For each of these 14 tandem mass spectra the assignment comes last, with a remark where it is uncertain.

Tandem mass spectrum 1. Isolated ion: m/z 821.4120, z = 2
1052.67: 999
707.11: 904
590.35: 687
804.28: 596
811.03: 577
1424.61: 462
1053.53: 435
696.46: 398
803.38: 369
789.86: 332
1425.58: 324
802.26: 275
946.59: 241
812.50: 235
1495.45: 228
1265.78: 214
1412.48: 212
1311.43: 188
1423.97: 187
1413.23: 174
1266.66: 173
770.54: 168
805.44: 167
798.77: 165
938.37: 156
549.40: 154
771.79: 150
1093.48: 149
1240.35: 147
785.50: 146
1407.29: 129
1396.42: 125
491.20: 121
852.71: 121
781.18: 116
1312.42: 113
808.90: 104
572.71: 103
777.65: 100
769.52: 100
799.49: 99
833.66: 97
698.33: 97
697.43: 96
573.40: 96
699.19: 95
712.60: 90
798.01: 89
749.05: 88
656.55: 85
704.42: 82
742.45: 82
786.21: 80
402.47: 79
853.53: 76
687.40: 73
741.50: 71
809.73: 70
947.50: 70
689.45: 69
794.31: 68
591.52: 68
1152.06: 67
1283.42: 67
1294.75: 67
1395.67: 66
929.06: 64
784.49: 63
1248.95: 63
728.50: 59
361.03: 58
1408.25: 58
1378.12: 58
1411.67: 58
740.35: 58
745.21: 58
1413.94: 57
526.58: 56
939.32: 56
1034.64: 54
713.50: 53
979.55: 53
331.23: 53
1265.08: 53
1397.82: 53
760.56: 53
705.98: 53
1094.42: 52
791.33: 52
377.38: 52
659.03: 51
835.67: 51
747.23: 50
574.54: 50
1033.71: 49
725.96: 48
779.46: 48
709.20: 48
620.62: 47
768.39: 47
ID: (cam)-TSMNVNEIFM(ox)AIAK (confidence 0.75)
Marked peaks:
1052.67 → y9
590.35 → b5
1424.61 → b12
1053.53 → y9 13C
696.46 → y6
1425.58 → b12 13C
946.59 → b8
812.50 → precursor-H2O++
1265.78 → y11
1266.66 → y11 13C
938.37 → y8
549.40 → y5
1093.48 → b9
491.20 → b4
697.43 → y6 13C
573.40 → b5-NH3
704.42 → b6
742.45 → y13++
402.47 → y4
687.40 → b6-NH3
947.50 → b8 13C
591.52 → b5 13C
1294.75 → b11-NH3
939.32 → y8 13C
1034.64 → y9-H2O
331.23 → y3
1094.42 → b9 13C
377.38 → b3

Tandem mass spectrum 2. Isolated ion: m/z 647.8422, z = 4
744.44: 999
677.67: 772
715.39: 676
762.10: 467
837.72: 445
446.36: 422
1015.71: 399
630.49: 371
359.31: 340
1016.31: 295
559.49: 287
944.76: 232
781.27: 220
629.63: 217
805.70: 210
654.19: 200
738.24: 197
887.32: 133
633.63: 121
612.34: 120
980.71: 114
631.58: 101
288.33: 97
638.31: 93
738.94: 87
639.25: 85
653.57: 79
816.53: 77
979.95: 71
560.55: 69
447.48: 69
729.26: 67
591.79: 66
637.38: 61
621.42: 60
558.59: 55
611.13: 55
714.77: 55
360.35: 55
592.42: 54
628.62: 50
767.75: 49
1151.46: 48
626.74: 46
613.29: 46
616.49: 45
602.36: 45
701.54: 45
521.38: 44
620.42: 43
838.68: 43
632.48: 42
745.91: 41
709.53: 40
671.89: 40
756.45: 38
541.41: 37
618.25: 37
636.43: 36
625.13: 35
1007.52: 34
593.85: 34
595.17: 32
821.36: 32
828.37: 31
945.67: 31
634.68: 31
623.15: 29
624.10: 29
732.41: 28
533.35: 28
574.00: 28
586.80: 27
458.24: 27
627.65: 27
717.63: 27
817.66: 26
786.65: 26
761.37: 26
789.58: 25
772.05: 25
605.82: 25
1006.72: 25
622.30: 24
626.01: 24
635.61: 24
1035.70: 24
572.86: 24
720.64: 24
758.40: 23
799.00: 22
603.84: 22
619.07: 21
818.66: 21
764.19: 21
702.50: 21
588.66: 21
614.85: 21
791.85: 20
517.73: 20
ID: (cam)-NKPEDYQGGRTGEAIVDAALSALR (confidence 0.50)
Marked peaks:
744.44 → b21+++
677.67 → b19+++
715.39 → b20+++
837.72 → b15++
446.36 → y4
1015.71 → b19++
630.49 → y6
359.31 → y3
559.49 → y5
944.76 → b17++
781.27 → b14++
805.70 → b23+++
887.32 → b16++
631.58 → y6 13C
288.33 → y2
816.53 → y8
560.55 → y5 13C
447.48 → y4 13C
360.35 → y3 13C
701.54 → y7
817.66 → y8 13C
702.50 → y7 13C

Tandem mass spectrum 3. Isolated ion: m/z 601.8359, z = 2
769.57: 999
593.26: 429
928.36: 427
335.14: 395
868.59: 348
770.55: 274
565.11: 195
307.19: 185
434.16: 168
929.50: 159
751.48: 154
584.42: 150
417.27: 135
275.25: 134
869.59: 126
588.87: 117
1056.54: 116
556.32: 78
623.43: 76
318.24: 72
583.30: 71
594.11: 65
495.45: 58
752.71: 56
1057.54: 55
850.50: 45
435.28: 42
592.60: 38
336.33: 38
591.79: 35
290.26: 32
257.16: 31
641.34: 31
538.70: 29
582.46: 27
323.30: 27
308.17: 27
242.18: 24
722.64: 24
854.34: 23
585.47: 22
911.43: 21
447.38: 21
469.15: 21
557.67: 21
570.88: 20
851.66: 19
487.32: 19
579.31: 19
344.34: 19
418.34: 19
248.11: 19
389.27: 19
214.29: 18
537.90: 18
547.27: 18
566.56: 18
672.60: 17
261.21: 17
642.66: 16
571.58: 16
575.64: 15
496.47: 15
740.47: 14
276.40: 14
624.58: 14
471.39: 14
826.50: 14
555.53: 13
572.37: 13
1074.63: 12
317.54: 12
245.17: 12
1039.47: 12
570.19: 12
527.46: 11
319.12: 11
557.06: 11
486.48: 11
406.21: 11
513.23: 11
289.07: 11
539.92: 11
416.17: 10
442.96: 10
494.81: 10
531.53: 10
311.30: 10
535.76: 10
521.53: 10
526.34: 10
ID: (cam)-NYVPPKGDKK (confidence 0.60)
Marked peaks:
769.57 → y7
593.26 → precursor-H2O++
928.36 → b8
335.14 → b2
868.59 → y8
770.55 → y7 13C
307.19 → a2
434.16 → b3
929.50 → b8 13C
751.48 → y7-H2O
417.27 → b3-NH3
275.25 → y2
869.59 → y8 13C
1056.54 → b9
318.24 → b2-NH3
1057.54 → b9 13C
850.50 → y8-H2O
435.28 → b3 13C
257.16 → y2-H2O
911.43 → b8-NH3
447.38 → y4
851.66 → y8-H2O 13C
418.34 → b3-NH3 13C

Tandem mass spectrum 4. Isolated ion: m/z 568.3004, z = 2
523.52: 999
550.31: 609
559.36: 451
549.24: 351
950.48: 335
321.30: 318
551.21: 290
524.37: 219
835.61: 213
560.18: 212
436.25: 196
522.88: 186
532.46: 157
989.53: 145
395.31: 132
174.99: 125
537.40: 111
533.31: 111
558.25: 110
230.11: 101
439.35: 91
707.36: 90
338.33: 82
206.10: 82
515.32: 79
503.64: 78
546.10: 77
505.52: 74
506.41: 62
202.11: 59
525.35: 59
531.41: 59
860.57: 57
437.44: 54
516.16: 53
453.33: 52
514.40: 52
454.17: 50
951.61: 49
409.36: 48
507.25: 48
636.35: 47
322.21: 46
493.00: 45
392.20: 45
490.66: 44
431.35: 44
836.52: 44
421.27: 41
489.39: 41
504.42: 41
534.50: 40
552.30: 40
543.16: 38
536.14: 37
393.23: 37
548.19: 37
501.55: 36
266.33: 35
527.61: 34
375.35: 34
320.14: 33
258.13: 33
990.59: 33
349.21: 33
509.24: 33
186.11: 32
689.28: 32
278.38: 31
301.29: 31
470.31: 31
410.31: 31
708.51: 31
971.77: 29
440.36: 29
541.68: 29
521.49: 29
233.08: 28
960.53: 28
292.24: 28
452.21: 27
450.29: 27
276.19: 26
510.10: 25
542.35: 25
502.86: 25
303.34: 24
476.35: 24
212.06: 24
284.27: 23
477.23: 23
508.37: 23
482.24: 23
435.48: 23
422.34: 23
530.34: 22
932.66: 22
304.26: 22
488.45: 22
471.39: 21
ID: (cam)-KDKATC(cam)VEK (confidence 0.60) / K(cam)DKATC(cam)VEK (confidence 0.25) / KD(cam)KATC(cam)VEK (confidence 0.05)
Organism: Bos taurus
Marked peaks (best match):
559.36 → precursor-H2O++
950.48 → y8
835.61 → y7
989.53 → b8
707.36 → y6
860.57 → b7
951.61 → y8 13C
636.35 → y5
836.52 → y7 13C
375.35 → y3
990.59 → b8 13C
186.11 → b1
708.51 → y6 13C
276.19 → y2
284.27 → b2-NH3
482.24 → b4-H2O

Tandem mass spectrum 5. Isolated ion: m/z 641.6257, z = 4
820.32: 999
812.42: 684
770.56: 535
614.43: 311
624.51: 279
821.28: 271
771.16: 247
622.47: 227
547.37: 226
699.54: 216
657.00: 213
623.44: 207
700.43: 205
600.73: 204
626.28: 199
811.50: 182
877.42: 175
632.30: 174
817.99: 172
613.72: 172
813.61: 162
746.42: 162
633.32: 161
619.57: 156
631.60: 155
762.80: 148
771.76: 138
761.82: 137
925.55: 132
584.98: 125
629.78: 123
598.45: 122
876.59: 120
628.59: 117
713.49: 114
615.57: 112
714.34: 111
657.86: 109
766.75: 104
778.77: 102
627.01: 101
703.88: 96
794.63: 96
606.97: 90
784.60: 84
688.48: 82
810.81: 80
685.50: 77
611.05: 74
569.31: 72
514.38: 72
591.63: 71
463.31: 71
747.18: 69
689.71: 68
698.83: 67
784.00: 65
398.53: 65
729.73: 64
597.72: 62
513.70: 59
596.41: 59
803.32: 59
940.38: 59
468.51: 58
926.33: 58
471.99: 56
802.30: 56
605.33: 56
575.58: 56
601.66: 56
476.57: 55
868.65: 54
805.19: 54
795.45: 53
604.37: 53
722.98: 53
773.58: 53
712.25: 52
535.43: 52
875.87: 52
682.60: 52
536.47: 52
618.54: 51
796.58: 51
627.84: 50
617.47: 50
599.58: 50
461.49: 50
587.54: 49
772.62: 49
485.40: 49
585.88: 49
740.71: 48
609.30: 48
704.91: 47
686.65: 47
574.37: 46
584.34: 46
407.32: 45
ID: no peptide assigned

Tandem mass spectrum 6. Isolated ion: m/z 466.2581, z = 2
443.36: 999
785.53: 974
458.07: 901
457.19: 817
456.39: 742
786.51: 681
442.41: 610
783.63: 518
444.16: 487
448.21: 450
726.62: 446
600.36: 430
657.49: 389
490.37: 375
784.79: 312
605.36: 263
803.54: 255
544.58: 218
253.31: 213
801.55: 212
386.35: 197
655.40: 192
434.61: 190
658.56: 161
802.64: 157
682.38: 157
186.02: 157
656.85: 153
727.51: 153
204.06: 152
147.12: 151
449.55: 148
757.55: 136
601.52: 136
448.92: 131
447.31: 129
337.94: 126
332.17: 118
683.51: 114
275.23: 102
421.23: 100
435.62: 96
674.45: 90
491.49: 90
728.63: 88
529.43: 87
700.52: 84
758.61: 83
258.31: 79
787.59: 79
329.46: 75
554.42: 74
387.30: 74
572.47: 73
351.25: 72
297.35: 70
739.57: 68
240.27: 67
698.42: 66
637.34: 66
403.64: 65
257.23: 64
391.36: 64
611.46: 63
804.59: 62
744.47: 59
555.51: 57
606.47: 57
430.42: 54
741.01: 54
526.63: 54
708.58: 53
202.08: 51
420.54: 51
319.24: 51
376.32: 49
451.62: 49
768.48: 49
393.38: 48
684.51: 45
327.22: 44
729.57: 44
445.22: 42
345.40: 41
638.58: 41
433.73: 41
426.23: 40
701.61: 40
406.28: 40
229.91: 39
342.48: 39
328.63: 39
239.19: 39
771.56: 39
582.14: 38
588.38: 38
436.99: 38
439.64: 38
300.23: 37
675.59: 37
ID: (cam)-IRDSAGQK (confidence 0.70)
Marked peaks:
785.53 → b7
457.19 → precursor-H2O++
442.41 → b3
600.36 → b5
657.49 → b6
490.37 → y5
605.36 → y6
386.35 → y4-NH3
658.56 → b6 13C
147.12 → y1
601.52 → b5 13C
332.17 → y3
275.23 → y2
491.49 → y5 13C
529.43 → b4
387.30 → y4-NH3 13C
257.23 → y2-H2O
744.47 → y7-NH3
606.47 → y6 13C
768.48 → b7-NH3
588.38 → y6-NH3

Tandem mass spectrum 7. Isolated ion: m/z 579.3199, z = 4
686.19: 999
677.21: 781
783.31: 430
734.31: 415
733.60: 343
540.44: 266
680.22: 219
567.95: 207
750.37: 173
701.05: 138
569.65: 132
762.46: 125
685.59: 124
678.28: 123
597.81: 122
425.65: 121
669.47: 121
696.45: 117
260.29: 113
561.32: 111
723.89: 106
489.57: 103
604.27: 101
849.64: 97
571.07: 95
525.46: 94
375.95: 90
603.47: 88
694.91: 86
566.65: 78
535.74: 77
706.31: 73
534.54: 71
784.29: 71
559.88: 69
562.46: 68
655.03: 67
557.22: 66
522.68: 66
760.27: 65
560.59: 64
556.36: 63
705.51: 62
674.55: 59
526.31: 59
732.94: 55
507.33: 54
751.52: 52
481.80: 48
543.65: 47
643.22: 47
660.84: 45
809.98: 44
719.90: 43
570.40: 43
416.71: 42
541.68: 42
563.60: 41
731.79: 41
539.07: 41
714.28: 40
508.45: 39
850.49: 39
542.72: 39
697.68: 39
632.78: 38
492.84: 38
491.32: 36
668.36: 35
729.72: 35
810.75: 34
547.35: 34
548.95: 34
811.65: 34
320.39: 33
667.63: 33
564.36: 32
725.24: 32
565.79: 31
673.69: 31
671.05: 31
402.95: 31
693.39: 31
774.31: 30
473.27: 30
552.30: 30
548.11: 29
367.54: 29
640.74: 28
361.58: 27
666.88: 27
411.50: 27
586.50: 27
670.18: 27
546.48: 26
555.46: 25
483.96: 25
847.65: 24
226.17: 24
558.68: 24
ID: ASH(cam)TAPQVLFSHREPPLELK (confidence 0.55) / (cam)-ASHTAPQVLFSHREPPLELK (confidence 0.25)
Marked peaks (best match):
677.21 → y11++
783.31 → y13++
733.60 → y12++
540.44 → b14+++
750.37 → b7
425.65 → b8++
696.45 → y6
260.29 → y2
489.57 → y12+++
604.27 → b6-H2O
849.64 → b8 or b15-H2O++
525.46 → b5
375.95 → b7++
603.47 → y10++
751.52 → b7 13C

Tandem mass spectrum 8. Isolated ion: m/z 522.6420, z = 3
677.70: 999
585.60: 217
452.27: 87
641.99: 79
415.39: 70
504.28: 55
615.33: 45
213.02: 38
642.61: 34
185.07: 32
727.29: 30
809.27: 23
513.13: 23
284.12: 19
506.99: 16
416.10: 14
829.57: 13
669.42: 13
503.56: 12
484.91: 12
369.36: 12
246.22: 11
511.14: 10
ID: LVALYNQGH(cam)IKPR (confidence 0.70)
Marked peaks:
677.70 → y11++
585.60 → y9++
452.27 → y11+++
641.99 → y10++
504.28 → y8++
213.02 → b2
185.07 → a2
727.29 → y12++
513.13 → y4
284.12 → b3

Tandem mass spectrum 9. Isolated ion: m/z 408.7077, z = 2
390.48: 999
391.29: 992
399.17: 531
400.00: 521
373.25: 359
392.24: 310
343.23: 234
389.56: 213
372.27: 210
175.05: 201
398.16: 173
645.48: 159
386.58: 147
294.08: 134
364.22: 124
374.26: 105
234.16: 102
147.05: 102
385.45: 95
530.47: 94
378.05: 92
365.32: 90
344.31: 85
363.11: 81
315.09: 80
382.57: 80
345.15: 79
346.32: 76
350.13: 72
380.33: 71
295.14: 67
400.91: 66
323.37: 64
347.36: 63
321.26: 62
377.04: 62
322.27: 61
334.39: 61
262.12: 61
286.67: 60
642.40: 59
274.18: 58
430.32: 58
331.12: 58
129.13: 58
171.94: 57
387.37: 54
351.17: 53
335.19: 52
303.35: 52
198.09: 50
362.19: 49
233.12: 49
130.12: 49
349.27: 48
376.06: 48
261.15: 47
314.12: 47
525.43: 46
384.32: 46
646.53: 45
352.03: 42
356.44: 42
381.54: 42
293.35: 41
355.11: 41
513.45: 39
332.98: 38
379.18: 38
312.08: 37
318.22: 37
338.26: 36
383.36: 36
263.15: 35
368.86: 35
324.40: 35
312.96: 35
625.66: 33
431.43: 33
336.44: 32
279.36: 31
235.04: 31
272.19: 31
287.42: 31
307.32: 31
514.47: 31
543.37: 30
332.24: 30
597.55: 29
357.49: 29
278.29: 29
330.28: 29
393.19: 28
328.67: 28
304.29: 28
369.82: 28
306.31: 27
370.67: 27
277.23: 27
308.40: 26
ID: (cam)-GGDQQVR (confidence 0.25)
Marked peaks:
175.05 → y1
398.16 → b4-NH3
645.48 → y5
530.47 → y4
642.40 → b6
646.53 → y5 13C
543.37 → b5

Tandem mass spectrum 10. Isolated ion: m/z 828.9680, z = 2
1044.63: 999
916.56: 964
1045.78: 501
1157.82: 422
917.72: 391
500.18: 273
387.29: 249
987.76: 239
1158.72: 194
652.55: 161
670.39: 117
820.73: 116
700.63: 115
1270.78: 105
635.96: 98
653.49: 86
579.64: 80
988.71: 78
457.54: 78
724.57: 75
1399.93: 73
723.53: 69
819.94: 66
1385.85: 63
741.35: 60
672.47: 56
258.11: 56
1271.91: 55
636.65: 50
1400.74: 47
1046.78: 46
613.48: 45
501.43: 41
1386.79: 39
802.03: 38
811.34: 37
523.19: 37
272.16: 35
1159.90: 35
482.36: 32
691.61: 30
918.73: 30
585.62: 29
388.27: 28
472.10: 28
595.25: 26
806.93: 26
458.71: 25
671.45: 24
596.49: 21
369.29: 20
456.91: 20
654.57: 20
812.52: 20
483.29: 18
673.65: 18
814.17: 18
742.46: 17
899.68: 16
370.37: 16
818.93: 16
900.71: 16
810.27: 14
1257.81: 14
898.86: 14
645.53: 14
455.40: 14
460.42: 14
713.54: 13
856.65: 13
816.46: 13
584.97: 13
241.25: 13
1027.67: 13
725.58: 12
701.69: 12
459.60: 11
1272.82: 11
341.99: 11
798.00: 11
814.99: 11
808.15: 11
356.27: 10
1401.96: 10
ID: (cam)-SLEIIGAPFSKGQPR (confidence 0.45)
Marked peaks:
1044.63 → y10
916.56 → y8
1045.78 → y10 13C
1157.82 → y11
917.72 → y8 13C
500.18 → b4
387.29 → b3
987.76 → y9
1158.72 → y11 13C
652.55 → b6-H2O
670.39 → b6
700.63 → y13++
1270.78 → y12
635.96 → y12++
653.49 → b6-H2O 13C
579.64 → y11++
988.71 → y9 13C
457.54 → y4
1399.93 → y13
723.53 → b7-H2O
1385.85 → b13
741.35 → b7
672.47 → y6
258.11 → b2
1271.91 → y12 13C
1400.74 → y13 13C
613.48 → b5
1386.79 → b13 13C
272.16 → y2
482.36 → b4-H2O
388.27 → b3 13C
595.25 → b5-H2O
458.71 → y4 13C
671.45 → b6 13C
369.29 → b3-H2O
673.65 → y6 13C
742.46 → b7 13C

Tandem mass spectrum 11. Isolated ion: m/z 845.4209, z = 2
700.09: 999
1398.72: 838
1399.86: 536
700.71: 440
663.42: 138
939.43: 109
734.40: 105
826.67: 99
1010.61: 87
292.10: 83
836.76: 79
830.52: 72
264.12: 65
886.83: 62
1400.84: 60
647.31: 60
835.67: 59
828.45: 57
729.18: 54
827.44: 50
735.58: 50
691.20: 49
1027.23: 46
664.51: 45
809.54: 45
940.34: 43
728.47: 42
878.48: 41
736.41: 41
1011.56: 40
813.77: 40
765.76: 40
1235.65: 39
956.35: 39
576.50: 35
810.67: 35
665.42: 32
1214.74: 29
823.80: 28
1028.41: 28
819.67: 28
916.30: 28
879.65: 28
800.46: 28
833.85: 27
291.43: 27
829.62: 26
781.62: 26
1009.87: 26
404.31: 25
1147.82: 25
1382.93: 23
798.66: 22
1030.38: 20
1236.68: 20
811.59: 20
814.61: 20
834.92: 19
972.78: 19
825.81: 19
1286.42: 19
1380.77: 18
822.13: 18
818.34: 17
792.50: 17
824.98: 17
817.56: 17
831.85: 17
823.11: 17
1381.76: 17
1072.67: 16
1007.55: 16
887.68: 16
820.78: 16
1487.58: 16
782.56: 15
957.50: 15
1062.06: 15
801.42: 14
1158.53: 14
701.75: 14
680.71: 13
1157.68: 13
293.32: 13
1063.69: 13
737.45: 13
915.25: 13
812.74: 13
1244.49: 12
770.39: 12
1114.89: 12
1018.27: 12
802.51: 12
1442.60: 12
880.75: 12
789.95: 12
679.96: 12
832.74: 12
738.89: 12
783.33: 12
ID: (cam)-YAPSGFYIASGDISGK (confidence 0.75)
Marked peaks:
700.09 → y14++
1398.72 → y14
1399.86 → y14 13C
663.42 → y7
939.43 → b8-NH3
734.40 → y8
1010.61 → y10
292.10 → b2
830.52 → y9-NH3
264.12 → a2
664.51 → y7 13C
940.34 → b8-NH3 13C
1011.56 → y10 13C
956.35 → b8
576.50 → y6
1214.74 → y12
404.31 → y4
957.50 → b8 13C

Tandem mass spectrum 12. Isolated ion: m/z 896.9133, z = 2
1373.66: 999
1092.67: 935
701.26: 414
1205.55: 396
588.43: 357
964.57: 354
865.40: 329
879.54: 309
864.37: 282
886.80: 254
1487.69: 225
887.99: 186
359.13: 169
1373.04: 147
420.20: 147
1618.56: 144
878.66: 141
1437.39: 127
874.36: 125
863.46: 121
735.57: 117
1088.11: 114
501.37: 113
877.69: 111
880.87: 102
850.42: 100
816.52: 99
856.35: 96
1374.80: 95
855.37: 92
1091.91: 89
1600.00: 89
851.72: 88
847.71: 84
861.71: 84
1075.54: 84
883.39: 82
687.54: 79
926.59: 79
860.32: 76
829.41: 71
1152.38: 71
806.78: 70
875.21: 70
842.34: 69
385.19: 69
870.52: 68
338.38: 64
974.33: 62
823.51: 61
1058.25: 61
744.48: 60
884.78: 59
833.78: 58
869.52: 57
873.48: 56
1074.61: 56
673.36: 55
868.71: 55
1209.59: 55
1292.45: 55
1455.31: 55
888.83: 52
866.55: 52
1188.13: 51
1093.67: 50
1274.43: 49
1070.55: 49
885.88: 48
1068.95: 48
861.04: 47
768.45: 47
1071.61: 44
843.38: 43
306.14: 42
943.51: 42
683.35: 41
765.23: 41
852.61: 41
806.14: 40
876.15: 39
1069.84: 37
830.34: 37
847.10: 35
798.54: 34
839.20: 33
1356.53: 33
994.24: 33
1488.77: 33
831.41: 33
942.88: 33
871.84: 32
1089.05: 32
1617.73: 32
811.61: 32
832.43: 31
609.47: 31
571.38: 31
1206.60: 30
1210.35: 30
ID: (cam)-M(ox)TNPAIQNDFSYYR (confidence 0.70)
Marked peaks:
1373.66 → y11
1092.67 → y8
701.26 → b6
1205.55 → y9 or b10
588.43 → y4 or b5
964.57 → y7
1487.69 → y12
420.20 → b3
1618.56 → b13
735.57 → y5 or y12-H2O++
501.37 → y3
850.42 → y6
1374.80 → y11 13C
1075.54 → y8-NH3
687.54 → y11++
926.59 → b8-NH3
829.41 → b7
338.38 → y2
744.48 → y12++
1074.61 → y8-H2O
673.36 → a6
1292.45 → b11
1093.67 → y8 13C
306.14 → b2
943.51 → b8
683.35 → b6-H2O
830.34 → b7 13C
1488.77 → y12 13C

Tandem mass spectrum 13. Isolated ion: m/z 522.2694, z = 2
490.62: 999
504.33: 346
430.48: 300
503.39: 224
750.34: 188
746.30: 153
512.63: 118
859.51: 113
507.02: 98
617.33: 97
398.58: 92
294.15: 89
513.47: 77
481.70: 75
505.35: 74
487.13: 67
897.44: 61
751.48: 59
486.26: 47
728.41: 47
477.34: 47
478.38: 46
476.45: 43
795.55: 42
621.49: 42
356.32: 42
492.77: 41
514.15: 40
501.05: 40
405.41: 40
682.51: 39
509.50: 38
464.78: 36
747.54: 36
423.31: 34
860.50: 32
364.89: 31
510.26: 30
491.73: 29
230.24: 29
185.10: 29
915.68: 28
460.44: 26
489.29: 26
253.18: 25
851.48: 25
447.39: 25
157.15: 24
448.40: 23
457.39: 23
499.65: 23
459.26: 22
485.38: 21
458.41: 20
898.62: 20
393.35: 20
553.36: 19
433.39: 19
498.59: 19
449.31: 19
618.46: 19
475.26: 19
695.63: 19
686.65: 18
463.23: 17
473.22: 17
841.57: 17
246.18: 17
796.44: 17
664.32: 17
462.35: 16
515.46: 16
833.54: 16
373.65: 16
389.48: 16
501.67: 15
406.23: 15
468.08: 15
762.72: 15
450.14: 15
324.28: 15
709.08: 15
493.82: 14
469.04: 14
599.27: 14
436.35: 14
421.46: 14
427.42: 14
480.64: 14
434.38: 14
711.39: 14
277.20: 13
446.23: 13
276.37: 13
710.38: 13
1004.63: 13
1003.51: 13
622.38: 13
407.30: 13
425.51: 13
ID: ALIEH(cam)EM(ox)K (confidence 0.75)
Marked peaks:
430.48 → y6++
750.34 → b6
746.30 → y5
859.51 → y6
617.33 → y4
294.15 → y2
897.44 → b7
751.48 → b6 13C
728.41 → y5-H2O
621.49 → b5
423.31 → y3
860.50 → y6 13C
185.10 → b2
157.15 → a2
898.62 → b7 13C
618.46 → y4 13C
622.38 → b5 13C

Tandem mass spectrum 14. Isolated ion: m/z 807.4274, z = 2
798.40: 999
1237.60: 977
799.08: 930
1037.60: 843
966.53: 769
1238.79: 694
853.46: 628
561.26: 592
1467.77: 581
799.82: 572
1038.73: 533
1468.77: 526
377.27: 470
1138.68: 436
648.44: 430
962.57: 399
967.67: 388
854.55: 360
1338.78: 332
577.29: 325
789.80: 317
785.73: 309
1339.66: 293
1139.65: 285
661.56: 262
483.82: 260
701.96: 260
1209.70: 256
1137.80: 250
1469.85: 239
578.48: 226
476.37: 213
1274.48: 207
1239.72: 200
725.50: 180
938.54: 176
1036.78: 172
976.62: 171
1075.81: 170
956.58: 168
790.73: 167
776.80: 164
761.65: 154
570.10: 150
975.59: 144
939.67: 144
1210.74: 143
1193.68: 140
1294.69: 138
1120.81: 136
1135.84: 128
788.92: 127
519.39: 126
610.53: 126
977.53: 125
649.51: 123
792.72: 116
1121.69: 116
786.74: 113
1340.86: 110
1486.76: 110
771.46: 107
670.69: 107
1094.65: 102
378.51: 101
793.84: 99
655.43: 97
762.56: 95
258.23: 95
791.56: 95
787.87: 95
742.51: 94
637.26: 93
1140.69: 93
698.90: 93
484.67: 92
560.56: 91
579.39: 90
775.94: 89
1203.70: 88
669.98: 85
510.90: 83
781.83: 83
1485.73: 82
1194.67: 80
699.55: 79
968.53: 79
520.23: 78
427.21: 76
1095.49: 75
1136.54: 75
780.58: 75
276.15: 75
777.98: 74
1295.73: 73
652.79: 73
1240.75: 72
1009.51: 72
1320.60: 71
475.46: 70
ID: (cam)-SYNRFQIATVTEK (confidence 0.80)
Marked peaks:
798.40 → precursor-H2O++
1237.60 → b10
1037.60 → b8
966.53 → b7
1238.79 → b10 13C
853.46 → b6
561.26 → b4-NH3
1467.77 → b12
1038.73 → b8 13C
1468.77 → b12 13C
377.27 → y3
1138.68 → b9
648.44 → y6
967.67 → b7 13C
854.55 → b6 13C
1338.78 → b11
577.29 → y5
1339.66 → b11 13C
1139.65 → b9 13C
1209.70 → a10
1469.85 → y12
476.37 → y4
938.54 → a7
649.51 → y6 13C
258.23 → y2-H2O
427.21 → b6++
276.15 → y2
1009.51 → a8
1320.60 → b11-H2O

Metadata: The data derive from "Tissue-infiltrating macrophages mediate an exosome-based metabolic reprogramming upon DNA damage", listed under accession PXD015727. Origin (species): Mus musculus. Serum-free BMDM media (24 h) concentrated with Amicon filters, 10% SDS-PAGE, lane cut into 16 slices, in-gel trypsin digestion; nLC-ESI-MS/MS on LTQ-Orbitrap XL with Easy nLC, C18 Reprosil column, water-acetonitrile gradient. Cleavage enzyme: trypsin. Fragments were measured at unit resolution, so match them within 0.5 m/z.